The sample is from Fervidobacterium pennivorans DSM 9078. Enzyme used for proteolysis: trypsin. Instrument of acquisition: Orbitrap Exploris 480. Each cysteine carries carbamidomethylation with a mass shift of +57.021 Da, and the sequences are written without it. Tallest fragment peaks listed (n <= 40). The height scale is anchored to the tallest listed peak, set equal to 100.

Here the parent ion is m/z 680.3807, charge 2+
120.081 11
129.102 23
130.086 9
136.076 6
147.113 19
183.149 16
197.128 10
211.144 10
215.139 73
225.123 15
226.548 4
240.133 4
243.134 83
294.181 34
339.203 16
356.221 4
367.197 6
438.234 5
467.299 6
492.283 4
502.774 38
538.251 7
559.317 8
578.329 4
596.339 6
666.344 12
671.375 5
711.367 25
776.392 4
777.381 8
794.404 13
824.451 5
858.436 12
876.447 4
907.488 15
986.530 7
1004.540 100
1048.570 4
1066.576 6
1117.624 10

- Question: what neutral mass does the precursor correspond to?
  1358.747 Da, which is the difference m/z − 1.00728 multiplied by 2.

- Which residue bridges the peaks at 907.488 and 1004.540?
  gap=97.052; residue=proline (P); residue mass=97.053

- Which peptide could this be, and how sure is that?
  - ELLPLQKEDFK, secure, 99%

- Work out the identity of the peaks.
  147.113 is y(1) | 294.181 is y(2) | 538.251 is y(4) | 666.344 is y(5) | 794.404 is y(6) | 907.488 is y(7) | 1004.540 is y(8) | 502.774 is y(8)²⁺ | 1117.624 is y(9) | 559.317 is y(9)²⁺ | 243.134 is b(2) | 356.221 is b(3) | 1066.576 is b(9) | 129.102 is y(1)-H2O | 130.086 is y(1)-NH3 | 776.392 is y(6)-H2O | 777.381 is y(6)-NH3 | 986.530 is y(8)-H2O | 225.123 is b(2)-H2O | 1048.570 is b(9)-H2O | 215.139 is a(2) | 671.375 is p-H2O²⁺ | 183.149 is internal-LP-CO | 211.144 is internal-LP | 339.203 is internal-PLQ | 467.299 is internal-PLQK | 596.339 is internal-PLQKE | 711.367 is internal-PLQKED | 120.081 is imm(F)

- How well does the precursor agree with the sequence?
  +1.7 ppm, based on a calculated m/z of 680.3796.

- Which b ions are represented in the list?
  b2, b3 and b9.